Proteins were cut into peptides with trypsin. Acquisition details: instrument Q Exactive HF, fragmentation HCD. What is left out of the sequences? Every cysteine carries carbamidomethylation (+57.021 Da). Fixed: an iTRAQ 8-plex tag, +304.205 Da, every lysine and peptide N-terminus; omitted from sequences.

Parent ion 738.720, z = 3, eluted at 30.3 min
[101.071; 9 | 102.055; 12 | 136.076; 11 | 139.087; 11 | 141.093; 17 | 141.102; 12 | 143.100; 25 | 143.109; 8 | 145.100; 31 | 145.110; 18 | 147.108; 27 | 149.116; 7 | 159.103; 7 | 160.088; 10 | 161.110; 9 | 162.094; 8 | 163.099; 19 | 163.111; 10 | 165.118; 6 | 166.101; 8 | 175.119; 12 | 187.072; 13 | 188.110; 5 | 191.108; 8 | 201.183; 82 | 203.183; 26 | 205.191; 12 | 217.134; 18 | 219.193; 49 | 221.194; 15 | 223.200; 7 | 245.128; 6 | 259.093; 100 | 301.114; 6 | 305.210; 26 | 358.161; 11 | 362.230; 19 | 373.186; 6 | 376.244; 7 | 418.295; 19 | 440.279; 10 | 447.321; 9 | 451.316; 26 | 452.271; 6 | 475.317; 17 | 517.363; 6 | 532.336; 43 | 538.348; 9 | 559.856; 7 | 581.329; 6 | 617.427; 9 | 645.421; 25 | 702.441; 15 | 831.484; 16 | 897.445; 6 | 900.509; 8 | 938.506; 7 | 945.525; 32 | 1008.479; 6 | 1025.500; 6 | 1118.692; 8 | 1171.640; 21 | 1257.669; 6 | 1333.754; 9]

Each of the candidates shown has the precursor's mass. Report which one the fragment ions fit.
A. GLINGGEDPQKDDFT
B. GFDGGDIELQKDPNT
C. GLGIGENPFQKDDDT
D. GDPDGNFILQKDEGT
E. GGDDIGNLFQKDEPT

Answer: C (GLGIGENPFQKDDDT). How many b and y ions does each candidate match? 4 for A, 1 for B, 9 for C, 1 for D and 1 for E.

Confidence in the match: 99%
Identified fragments:
101.07 immonium Q
102.06 y(1)-H2O
301.11 int GEN
305.21 whole tag
362.23 b(1)
373.19 int PFQ
447.32 a(2)
475.32 b(2)
532.34 b(3)
617.43 a(4)
645.42 b(4)
702.44 b(5)
831.48 b(6)
897.45 y(5)
945.53 b(7)
1008.48 y(6)-NH3
1025.50 y(6)
1171.64 b(9)-H2O